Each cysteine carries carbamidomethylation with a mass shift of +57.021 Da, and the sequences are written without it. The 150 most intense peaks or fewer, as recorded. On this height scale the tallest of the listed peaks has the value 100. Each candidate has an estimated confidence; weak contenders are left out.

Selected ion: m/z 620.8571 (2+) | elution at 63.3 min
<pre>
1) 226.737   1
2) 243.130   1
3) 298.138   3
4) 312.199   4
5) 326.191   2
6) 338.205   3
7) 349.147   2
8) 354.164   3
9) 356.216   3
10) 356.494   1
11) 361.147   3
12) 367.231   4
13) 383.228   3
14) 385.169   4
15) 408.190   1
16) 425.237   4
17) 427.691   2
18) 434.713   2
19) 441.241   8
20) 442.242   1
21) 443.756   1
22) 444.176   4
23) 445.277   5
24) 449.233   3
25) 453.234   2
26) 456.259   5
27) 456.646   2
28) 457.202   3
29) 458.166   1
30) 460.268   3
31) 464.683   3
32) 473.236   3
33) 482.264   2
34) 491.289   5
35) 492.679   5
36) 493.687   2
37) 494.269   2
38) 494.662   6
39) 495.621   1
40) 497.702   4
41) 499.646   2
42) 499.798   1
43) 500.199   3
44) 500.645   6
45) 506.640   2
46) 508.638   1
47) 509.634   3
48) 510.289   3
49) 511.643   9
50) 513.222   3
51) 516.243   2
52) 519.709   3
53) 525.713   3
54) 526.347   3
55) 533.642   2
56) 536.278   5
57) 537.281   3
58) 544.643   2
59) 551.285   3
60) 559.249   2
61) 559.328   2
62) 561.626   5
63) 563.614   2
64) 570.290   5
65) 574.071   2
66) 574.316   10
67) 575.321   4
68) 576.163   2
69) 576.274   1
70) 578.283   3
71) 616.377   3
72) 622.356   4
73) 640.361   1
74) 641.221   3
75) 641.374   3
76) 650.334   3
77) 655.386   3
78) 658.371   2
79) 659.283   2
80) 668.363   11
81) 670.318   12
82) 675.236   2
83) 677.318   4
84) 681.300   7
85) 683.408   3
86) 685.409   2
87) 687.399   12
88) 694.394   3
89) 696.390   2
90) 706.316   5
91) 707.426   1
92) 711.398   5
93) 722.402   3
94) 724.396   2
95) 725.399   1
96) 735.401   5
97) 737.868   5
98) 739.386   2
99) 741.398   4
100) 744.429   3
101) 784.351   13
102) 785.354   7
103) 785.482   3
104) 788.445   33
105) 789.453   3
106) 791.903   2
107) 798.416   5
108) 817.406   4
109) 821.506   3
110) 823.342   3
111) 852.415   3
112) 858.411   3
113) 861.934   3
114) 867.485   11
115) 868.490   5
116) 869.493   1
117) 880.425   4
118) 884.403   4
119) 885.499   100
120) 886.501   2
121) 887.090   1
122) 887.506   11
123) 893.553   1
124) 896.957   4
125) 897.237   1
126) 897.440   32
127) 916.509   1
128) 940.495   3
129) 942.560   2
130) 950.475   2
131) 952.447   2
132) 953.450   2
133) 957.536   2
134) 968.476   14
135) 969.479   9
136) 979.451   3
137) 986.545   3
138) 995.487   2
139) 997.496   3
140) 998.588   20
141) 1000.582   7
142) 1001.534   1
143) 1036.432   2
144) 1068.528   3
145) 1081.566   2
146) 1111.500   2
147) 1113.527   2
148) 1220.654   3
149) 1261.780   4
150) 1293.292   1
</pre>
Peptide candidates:
#1 ELLPTLEQVAK (confidence 99%)
PTMs: none
Formula: C56H97N13O18
Bonds covered: 6 of 10
Neutral mass: 1239.700 Da
Residues the ladder does not order: E1-L2, Q8-K11
Peak annotations:
m/z 243.130: b(2)
m/z 338.205: b(3)-H2O
m/z 356.216: b(3)
m/z 445.277: y(4)
m/z 499.798: y(9)++
m/z 574.316: y(5)
m/z 575.321: y(5) isotope
m/z 687.399: y(6)
m/z 788.445: y(7)
m/z 789.453: y(7) isotope
m/z 867.485: y(8)-H2O
m/z 868.490: y(8)-H2O isotope
m/z 869.493: y(8)-H2O 2nd isotope
m/z 885.499: y(8)
m/z 886.501: y(8) isotope
m/z 998.588: y(9)

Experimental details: Cleavage enzyme: trypsin. For these measurements the instrument was timsTOF Pro.